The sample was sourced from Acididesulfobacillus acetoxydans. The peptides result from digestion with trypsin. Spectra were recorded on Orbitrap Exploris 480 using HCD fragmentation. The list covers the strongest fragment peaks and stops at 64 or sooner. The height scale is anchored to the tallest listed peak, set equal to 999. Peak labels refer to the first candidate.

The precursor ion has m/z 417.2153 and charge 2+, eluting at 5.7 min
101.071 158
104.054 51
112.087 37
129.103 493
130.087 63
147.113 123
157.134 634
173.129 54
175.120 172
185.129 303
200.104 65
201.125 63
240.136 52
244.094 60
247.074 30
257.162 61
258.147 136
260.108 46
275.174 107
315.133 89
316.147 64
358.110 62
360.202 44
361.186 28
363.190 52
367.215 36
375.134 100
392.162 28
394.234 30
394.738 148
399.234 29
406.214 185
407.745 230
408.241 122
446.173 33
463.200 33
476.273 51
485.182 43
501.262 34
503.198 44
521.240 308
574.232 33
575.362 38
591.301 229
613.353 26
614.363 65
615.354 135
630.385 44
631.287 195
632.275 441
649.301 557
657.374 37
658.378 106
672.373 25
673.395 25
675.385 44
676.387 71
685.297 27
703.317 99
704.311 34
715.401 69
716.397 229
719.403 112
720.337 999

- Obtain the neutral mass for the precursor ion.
  That works out to 832.416 Da: (m/z − 1.00728) × 2.

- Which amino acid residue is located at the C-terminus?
  Lysine (K).

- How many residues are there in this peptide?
  7 amino acid residues.

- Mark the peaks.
  147.113 is y1 +K, 275.174 is y2 +Q, 406.214 is y3 +M, 521.240 is y4 +D, 649.301 is y5 +Q, 720.337 is y6 +A, 185.129 is b2 +LA, 129.103 is y1-H2O, 130.087 is y1-NH3, 257.162 is y2-H2O, 258.147 is y2-NH3, 631.287 is y5-H2O, 632.275 is y5-NH3, 316.147 is y5-H2O++, 703.317 is y6-NH3, 157.134 is a2, 200.104 is internal AQ, 244.094 is internal QD, 247.074 is internal DM, 260.108 is internal MQ, 315.133 is internal AQD, 375.134 is internal QDM, 446.173 is internal AQDM, 101.071 is immonium Q, 104.054 is immonium M

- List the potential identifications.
  LAQDMQK [firm]

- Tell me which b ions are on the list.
  b2.

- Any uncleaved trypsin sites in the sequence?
  None present.

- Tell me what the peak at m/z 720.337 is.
  At m/z 720.337 the ion is y6, which denotes the last 6 residues (AQDMQK), charge 1+.